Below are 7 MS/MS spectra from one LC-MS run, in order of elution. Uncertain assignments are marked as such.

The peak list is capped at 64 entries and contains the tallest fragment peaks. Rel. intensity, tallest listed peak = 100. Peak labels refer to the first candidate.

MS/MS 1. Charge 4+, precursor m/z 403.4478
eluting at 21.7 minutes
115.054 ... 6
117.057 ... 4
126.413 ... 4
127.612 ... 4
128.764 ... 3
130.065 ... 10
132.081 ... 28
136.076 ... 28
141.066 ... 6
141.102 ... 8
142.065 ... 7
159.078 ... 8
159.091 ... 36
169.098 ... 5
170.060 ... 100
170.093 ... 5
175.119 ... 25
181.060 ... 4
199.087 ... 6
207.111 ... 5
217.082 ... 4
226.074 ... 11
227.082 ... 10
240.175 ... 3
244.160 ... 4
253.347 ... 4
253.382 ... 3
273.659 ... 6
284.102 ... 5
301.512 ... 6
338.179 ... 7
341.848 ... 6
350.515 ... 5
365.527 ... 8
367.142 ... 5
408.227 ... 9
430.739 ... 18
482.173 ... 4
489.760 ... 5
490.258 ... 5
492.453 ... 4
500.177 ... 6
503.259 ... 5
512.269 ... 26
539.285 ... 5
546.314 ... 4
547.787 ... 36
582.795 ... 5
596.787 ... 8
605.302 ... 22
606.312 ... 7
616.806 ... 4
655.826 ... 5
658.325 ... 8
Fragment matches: {"175.119": "y_1 +R", "546.314": "y_4 +SQR", "273.659": "y_4^2", "338.179": "y_5^2 +E", "430.739": "y_6^2 +K(cam)", "512.269": "y_7^2 +Y", "341.848": "y_7^3", "547.787": "y_8^2 +A", "365.527": "y_8^3", "605.302": "y_9^2 +D", "655.826": "y_10^2 +T", "658.325": "y_5-17", "503.259": "y_7-18^2", "596.787": "y_9-17^2", "141.066": "internal GT-18", "159.078": "internal GT", "217.082": "internal TD", "136.076": "immonium Y", "159.091": "immonium W"}
Sequence: WGGTDAYK(cam)ESQRR
Match probability: 75%

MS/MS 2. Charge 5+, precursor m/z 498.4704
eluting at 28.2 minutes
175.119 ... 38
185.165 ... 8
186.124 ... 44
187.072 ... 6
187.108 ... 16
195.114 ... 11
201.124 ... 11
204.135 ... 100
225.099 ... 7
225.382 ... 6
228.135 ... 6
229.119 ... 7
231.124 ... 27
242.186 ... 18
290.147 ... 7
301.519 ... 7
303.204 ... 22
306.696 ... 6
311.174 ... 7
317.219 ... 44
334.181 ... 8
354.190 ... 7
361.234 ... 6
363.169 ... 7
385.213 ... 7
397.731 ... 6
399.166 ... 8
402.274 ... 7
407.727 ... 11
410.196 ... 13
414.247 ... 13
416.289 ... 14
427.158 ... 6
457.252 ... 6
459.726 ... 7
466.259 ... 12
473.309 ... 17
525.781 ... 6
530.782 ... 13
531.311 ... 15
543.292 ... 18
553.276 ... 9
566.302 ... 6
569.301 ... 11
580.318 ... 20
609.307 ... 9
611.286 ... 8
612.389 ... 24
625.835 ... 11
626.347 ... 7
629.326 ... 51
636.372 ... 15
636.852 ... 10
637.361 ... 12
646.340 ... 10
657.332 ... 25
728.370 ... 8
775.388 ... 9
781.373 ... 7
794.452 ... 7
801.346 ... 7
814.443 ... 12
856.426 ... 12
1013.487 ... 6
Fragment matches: {"204.135": "y_2 +GK", "317.219": "y_3 +I", "416.289": "y_4 +V", "531.311": "y_5 +D", "646.340": "y_6 +N(deam)", "775.388": "y_7 +E", "242.186": "b_2 +LK", "794.452": "b_8", "397.731": "b_8^2", "466.259": "b_9^2 +H", "311.174": "b_9^3", "530.782": "b_10^2 +E", "354.190": "b_10^3", "580.318": "b_11^2 +V", "636.852": "b_12^2 +I", "186.124": "y_2-18", "187.108": "y_2-17", "629.326": "y_6-17", "361.234": "b_3-18", "457.252": "b_9-18^2", "201.124": "internal SL", "225.099": "internal HS", "229.119": "internal EV"}
Sequence: LKHSGASLHEVIKQGQEN(deam)DVIGK
Match probability: 98%
Explained intensity: 49%

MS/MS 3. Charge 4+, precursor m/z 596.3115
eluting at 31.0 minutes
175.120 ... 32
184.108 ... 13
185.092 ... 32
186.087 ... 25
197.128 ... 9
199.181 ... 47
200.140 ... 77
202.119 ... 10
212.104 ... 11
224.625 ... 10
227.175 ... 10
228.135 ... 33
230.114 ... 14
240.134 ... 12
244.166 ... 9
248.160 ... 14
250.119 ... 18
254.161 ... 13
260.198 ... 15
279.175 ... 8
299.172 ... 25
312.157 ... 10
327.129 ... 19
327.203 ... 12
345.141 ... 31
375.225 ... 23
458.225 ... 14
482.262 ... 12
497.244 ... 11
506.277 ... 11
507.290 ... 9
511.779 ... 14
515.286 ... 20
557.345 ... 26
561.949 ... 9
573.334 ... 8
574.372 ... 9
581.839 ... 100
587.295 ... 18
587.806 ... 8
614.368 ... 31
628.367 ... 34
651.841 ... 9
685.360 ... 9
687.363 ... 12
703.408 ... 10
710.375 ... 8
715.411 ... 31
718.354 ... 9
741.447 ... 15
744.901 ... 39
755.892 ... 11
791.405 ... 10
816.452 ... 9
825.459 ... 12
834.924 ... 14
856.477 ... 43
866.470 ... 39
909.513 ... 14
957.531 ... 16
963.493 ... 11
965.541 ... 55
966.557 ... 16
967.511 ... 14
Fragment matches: {"248.160": "y_2 +TK", "651.841": "y_12^2", "687.363": "y_13^2 +A", "755.892": "y_14^2 +H", "791.405": "y_15^2 +A", "834.924": "y_16^2 +S", "963.493": "y_19^2 +GSI", "227.175": "b_2 +II", "199.181": "a_2"}
Sequence: IINN(deam)GSISAHAPRPNSAPYTATK as its M+1 isotope
Match probability: 75%
Other contenders: IIN(deam)NGSISAHAPRPNSAPYTATK as its M+1 isotope - 15%

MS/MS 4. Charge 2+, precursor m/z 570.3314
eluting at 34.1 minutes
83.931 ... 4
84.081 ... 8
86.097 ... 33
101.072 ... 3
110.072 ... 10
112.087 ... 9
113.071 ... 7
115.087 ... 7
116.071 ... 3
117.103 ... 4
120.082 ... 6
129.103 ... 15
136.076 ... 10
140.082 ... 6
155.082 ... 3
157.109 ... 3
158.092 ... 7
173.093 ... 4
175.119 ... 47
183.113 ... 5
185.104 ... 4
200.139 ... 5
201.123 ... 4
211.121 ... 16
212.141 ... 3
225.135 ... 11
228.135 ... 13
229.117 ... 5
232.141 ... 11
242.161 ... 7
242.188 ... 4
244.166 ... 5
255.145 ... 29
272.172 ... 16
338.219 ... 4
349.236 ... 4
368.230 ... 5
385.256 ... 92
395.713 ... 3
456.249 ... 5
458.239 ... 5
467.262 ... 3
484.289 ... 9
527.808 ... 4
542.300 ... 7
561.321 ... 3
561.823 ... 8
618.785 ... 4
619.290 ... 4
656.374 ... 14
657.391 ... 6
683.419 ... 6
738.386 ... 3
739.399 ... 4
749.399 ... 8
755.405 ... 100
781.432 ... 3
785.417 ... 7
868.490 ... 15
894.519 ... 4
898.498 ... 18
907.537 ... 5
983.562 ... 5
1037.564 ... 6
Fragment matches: {"175.119": "y_1 +R", "272.172": "y_2 +P", "385.256": "y_3 +L", "656.374": "y_6 +GVD", "785.417": "y_7 +E", "898.498": "y_8 +L", "242.161": "b_2 +AR(me)", "484.289": "b_4 +LE", "755.405": "b_7 +GVD", "868.490": "b_8 +L", "157.109": "y_1-18", "158.092": "y_1-17", "255.145": "y_2-17", "368.230": "y_3-17", "225.135": "b_2-17", "338.219": "b_3-17", "467.262": "b_4-17", "738.386": "b_7-17", "561.321": "parent-18^2", "561.823": "parent-17^2", "201.123": "internal DL-28", "229.117": "internal DL", "86.097": "immonium L/I", "112.087": "immonium R-17"}
Sequence: AR(me)LEGVDLPR
Match probability: 80%

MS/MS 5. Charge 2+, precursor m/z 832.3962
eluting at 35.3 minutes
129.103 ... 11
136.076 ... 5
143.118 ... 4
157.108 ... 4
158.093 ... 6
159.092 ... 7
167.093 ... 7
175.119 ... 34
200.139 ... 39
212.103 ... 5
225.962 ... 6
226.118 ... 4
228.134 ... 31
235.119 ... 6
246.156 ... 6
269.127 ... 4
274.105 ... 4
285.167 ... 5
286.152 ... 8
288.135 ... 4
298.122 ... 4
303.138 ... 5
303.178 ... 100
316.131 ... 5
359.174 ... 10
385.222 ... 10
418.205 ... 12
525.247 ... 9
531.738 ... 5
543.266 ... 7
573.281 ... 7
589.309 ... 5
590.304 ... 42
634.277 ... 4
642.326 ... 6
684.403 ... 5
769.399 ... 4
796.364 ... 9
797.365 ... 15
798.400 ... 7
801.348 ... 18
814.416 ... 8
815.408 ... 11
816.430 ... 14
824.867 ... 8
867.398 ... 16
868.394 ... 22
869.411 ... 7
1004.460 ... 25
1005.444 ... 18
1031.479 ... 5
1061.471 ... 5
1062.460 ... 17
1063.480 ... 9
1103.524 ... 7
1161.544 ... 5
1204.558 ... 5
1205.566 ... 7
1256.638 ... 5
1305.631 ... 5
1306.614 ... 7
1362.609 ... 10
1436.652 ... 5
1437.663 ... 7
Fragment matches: {"175.119": "y_1 +R", "303.178": "y_2 +Q", "418.205": "y_3 +D", "796.364": "y_6 +YTN", "867.398": "y_7 +A", "1004.460": "y_8 +H", "1103.524": "y_9 +V", "1305.631": "y_11 +TT", "1436.652": "y_12 +M", "228.134": "b_2 +(cam)-GL", "359.174": "b_3 +M", "157.108": "y_1-18", "158.093": "y_1-17", "285.167": "y_2-18", "286.152": "y_2-17", "543.266": "b_5-18", "642.326": "b_6-18", "200.139": "a_2", "136.076": "immonium Y", "1437.663": "y_12+i"}
Sequence: (cam)-GLMTTVHAYTNDQR
Match probability: 70%

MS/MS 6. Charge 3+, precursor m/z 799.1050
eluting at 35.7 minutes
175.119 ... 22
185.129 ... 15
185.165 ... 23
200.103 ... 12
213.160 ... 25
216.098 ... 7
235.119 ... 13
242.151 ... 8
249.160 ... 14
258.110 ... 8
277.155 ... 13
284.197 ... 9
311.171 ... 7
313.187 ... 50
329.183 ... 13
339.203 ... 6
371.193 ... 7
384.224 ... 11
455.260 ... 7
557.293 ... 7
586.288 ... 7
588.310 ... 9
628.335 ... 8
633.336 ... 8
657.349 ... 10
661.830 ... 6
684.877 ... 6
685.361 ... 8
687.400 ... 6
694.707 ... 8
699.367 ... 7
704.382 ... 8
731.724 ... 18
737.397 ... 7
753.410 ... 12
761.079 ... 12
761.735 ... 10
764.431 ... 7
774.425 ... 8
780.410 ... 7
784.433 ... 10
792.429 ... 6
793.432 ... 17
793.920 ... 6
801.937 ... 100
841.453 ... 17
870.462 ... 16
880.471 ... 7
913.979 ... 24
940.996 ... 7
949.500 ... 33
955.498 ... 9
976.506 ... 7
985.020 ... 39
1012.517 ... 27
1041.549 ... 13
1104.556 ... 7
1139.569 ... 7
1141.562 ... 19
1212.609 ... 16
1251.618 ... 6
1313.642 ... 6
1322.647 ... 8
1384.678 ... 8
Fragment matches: {"175.119": "y_1 +R", "628.335": "y_11^2", "684.877": "y_12^2 +L", "753.410": "y_13^2 +H", "801.937": "y_14^2 +P", "870.462": "y_15^2 +H", "913.979": "y_16^2 +S", "949.500": "y_17^2 +A", "985.020": "y_18^2 +A", "1041.549": "y_19^2 +L", "694.707": "y_19^3", "737.397": "y_20^3 +Q", "761.079": "y_21^3 +A", "185.129": "b_2 +IA", "313.187": "b_3 +Q", "792.429": "b_8", "880.471": "y_8-17", "1139.569": "y_10-17", "793.432": "y_14-17^2", "940.996": "y_17-17^2", "976.506": "y_18-17^2", "774.425": "b_8-18", "185.165": "internal LV-28", "200.103": "internal AQ", "213.160": "internal LV", "235.119": "internal HP", "242.151": "internal QL", "384.224": "internal AQLA"}
Sequence: IAQLAASHPHLVC(cam)VPIRGNANR as its M+1 isotope
Match probability: 99%
Explained intensity: 60%

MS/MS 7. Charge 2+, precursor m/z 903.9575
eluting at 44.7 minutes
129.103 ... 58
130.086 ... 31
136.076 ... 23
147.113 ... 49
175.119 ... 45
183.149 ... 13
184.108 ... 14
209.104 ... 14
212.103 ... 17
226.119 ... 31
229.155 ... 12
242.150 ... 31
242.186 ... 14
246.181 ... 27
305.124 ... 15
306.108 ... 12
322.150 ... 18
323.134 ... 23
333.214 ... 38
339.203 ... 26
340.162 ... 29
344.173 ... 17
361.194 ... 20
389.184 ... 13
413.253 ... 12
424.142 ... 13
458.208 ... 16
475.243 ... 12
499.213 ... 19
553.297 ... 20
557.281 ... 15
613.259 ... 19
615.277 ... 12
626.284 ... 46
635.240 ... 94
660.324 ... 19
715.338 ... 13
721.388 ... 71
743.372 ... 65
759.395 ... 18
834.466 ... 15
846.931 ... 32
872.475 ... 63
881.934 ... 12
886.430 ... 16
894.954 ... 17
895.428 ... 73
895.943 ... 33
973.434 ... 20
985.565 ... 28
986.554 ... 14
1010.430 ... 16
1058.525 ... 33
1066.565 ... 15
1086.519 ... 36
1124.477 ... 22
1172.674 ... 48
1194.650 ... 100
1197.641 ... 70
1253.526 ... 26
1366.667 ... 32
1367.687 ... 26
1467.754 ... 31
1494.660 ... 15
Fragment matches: {"147.113": "y_1 +K", "246.181": "y_2 +V", "333.214": "y_3 +S", "553.297": "y_5 +GY", "721.388": "y_7 +PA", "834.466": "y_8 +I", "1172.674": "y_11 +PIQ", "1467.754": "y_14 +TGD(na)", "846.931": "y_16^2 +PQ", "212.103": "b_2 +NP", "340.162": "b_3 +Q", "635.240": "b_6 +TGD(na)", "973.434": "b_9 +PIQ", "1086.519": "b_10 +I", "129.103": "y_1-18", "130.086": "y_1-17", "229.155": "y_2-17", "322.150": "b_3-18", "323.134": "b_3-17", "184.108": "a_2", "1058.525": "a_10", "894.954": "parent-18^2", "226.119": "internal PAG", "339.203": "internal PIQ", "389.184": "internal PAGY", "424.142": "internal QTGD(na)", "136.076": "immonium Y"}
Sequence: NPQTGDPIQIPAGYSVK plus a sodium ion in place of a proton (+21.982 Da), site not determined
Match probability: 90%

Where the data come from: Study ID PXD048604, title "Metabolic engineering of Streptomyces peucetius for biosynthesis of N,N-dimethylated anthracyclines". The specimen is from Streptomyces peucetius subsp. caesius. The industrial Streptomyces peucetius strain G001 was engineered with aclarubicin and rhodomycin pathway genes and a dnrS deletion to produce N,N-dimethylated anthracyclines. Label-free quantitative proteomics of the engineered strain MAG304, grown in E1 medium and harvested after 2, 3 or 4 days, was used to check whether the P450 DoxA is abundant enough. The proteins underwent trypsin digestion. These are HCD spectra acquired on Q Exactive HF.